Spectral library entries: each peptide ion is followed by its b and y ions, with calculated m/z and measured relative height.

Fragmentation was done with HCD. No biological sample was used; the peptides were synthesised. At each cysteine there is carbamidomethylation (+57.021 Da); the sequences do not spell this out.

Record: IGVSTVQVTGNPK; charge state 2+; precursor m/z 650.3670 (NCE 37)
1. mz 147.113 abund 1.00 y1
2. mz 171.113 abund 0.42 b2
3. mz 244.166 abund 0.73 y2
4. mz 270.181 abund 0.12 b3
5. mz 358.208 abund 0.14 y3
6. mz 415.230 abund 0.20 y4
7. mz 516.278 abund 0.41 y5
8. mz 615.346 abund 0.41 y6
9. mz 743.405 abund 0.46 y7
10. mz 842.473 abund 0.24 y8
11. mz 943.521 abund 0.23 y9
12. mz 1030.553 abund 0.35 y10
13. mz 1186.643 abund 0.13 y12

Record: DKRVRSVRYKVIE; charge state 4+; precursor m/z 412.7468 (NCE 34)
1. mz 148.060 abund 1.00 y1
2. mz 244.129 abund 0.03 b2
3. mz 261.145 abund 0.06 y2
4. mz 328.204 abund 0.05 b5^2+
5. mz 333.205 abund 0.07 b8^3+
6. mz 387.560 abund 0.04 b9^3+
7. mz 400.230 abund 0.02 b3
8. mz 404.240 abund 0.03 y6^2+
9. mz 430.258 abund 0.60 b10^3+
10. mz 463.281 abund 0.56 b11^3+
11. mz 468.953 abund 0.06 y11^3+
12. mz 497.290 abund 0.09 y8^2+
13. mz 500.976 abund 0.42 b12^3+
14. mz 580.836 abund 0.04 b9^2+
15. mz 644.883 abund 0.16 b10^2+
16. mz 694.418 abund 0.14 b11^2+

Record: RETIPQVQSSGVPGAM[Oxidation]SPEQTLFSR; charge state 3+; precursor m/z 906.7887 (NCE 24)
1. mz 175.119 abund 0.04 y1
2. mz 412.735 abund 0.04 b7^2+
3. mz 476.764 abund 0.05 b8^2+
4. mz 489.256 abund 0.03 y8^2+
5. mz 500.283 abund 0.26 b4
6. mz 520.280 abund 0.08 b9^2+
7. mz 592.307 abund 0.08 b11^2+
8. mz 641.841 abund 0.08 b12^2+
9. mz 718.846 abund 1.00 y13^2+
10. mz 725.394 abund 0.07 b6
11. mz 824.462 abund 0.11 b7
12. mz 952.521 abund 0.07 b8
13. mz 977.505 abund 0.09 y8
14. mz 1064.537 abund 0.08 y9
15. mz 1110.042 abund 0.06 y21^2+
16. mz 1183.607 abund 0.14 b11
17. mz 1211.573 abund 0.08 y10
18. mz 1282.675 abund 0.53 b12
19. mz 1339.631 abund 0.06 y12
20. mz 1436.684 abund 0.48 y13

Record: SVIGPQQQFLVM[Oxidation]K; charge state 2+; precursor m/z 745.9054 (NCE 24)
1. mz 147.113 abund 0.12 y1
2. mz 187.108 abund 0.25 b2
3. mz 294.148 abund 0.23 y2
4. mz 300.192 abund 0.13 b3
5. mz 357.213 abund 0.10 b4
6. mz 393.217 abund 0.16 y3
7. mz 506.301 abund 0.10 y4
8. mz 567.802 abund 0.47 y9^2+
9. mz 582.325 abund 0.04 b6
10. mz 596.313 abund 0.83 y10^2+
11. mz 652.855 abund 1.00 y11^2+
12. mz 653.369 abund 0.61 y5
13. mz 710.383 abund 0.10 b7
14. mz 781.428 abund 0.07 y6
15. mz 909.486 abund 0.08 y7
16. mz 1134.598 abund 0.16 y9
17. mz 1191.619 abund 0.34 y10
18. mz 1304.703 abund 0.05 y11